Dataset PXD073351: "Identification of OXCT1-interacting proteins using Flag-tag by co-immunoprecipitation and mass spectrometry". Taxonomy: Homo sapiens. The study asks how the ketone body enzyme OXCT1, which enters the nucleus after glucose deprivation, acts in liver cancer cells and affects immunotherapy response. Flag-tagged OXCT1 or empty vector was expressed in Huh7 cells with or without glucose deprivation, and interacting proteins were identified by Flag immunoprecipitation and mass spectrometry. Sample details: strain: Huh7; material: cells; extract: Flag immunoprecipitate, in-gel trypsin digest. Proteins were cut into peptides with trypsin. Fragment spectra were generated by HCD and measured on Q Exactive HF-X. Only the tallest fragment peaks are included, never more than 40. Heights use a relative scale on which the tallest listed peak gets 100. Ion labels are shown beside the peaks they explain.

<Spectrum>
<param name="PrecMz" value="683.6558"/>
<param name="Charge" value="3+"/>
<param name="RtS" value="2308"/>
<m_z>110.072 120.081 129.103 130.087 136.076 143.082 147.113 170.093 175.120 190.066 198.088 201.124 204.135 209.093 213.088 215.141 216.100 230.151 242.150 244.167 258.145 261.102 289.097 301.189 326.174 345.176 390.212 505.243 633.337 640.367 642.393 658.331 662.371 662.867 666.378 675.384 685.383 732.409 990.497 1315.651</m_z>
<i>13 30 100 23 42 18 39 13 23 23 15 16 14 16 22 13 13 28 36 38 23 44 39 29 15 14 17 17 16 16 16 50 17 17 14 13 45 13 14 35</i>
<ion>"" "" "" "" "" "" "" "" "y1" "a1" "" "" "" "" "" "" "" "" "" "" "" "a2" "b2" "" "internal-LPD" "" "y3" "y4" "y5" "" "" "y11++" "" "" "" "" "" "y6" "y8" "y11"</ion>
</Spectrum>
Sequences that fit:
1) [Carbamidomethyl]-C[Carbamidomethyl]AMNSLPDIEEVKDQSR (0.70)
2) other (0.30)